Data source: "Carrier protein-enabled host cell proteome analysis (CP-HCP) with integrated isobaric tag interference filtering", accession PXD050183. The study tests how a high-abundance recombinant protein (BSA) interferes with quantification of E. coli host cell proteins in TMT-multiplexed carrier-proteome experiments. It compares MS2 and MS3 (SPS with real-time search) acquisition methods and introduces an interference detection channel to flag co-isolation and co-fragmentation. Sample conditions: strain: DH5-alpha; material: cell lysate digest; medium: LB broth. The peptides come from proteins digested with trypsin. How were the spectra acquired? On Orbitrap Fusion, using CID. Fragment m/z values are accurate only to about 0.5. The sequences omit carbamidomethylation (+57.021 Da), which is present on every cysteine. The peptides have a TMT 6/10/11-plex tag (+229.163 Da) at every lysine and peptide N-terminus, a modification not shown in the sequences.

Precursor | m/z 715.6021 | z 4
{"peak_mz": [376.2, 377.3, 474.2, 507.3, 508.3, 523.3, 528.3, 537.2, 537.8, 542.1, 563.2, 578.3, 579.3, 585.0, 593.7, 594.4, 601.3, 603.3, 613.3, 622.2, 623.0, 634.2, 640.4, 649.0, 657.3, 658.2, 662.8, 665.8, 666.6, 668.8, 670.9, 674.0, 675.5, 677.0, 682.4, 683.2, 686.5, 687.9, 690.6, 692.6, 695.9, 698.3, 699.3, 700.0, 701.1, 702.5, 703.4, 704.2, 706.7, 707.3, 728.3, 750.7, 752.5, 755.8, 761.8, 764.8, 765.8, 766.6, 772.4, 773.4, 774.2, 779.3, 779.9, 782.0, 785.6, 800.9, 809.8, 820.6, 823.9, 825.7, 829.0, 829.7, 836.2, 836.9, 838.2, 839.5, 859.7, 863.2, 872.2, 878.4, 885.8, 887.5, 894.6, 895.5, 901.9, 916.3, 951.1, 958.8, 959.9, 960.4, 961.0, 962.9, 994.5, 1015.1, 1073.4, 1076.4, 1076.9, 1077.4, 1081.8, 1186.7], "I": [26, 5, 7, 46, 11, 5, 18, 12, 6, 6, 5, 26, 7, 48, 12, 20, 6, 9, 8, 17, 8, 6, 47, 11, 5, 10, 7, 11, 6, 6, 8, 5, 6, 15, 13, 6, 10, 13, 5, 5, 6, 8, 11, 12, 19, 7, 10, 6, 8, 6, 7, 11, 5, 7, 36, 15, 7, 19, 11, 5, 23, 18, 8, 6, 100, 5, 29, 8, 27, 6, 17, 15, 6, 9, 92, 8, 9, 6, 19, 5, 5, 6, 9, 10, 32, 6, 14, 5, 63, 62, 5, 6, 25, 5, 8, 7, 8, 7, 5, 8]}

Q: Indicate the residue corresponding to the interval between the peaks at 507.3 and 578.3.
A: The residue mass of alanine (A) is 71.0, which matches the gap of 71.0.

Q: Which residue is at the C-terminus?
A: Residue: lysine (K).

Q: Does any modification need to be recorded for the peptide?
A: Reportable modification: yes; oxidation on M17.

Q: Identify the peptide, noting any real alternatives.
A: NGQAVGTNTIGSSEACM[+15.9949]LGGMAMK, 85%; else NGQAVGTNTIGSSEACMLGGM[+15.9949]AMK, 10%
Too few site-determining ions to place the modification firmly.

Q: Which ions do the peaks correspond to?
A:
- 838.2: y14++
- 507.3: y2+
- 376.2: y1+
- 578.3: y3+
- 682.4: b5-NH3+
- 700.0: b13-H2O++
- 508.3: y2+ 13C
- 699.3: b5+
- 894.6: y15++
- 579.3: y3+ 13C
- 377.3: y1+ 13C

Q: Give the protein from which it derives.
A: Glutamate decarboxylase alpha (gadA, P58228), residues 115 to 138 (other genes whose proteins hold it: 1).